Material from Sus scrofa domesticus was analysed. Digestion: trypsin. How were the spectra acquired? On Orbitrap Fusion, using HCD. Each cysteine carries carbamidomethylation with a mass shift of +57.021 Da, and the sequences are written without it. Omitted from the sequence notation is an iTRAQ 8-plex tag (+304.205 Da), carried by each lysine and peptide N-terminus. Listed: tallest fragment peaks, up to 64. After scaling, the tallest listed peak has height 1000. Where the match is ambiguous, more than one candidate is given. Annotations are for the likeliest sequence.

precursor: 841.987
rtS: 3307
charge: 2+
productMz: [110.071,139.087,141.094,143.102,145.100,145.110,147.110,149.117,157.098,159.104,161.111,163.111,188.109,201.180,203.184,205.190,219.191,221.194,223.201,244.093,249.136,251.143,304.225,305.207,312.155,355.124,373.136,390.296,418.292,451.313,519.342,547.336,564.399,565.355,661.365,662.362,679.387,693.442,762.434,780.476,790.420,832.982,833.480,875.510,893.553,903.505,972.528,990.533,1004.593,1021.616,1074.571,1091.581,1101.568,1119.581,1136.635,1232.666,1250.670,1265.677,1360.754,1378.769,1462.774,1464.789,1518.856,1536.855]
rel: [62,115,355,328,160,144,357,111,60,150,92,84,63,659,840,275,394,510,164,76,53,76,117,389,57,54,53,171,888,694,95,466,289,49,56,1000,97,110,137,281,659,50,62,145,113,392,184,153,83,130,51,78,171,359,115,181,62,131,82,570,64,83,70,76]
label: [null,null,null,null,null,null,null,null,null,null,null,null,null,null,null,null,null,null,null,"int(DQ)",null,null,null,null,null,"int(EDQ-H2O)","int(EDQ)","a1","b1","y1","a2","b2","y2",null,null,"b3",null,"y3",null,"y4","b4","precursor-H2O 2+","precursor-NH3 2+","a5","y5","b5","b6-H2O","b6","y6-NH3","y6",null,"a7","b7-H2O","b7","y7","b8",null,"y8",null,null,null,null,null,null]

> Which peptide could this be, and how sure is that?
LEDQLSELK
Conf.: 0.99

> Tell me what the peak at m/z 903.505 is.
The m/z 903.505 peak is b5, meaning the first 5 residues (LEDQL), charge 1+.

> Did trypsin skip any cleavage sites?
No.

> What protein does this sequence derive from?
Myosin-2 (MYH2, Q9TV63), residues 1256 to 1264 (other genes whose proteins hold it: 4).

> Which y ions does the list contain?
y1, y2, y3, y4, y5, y6, y7 and y8.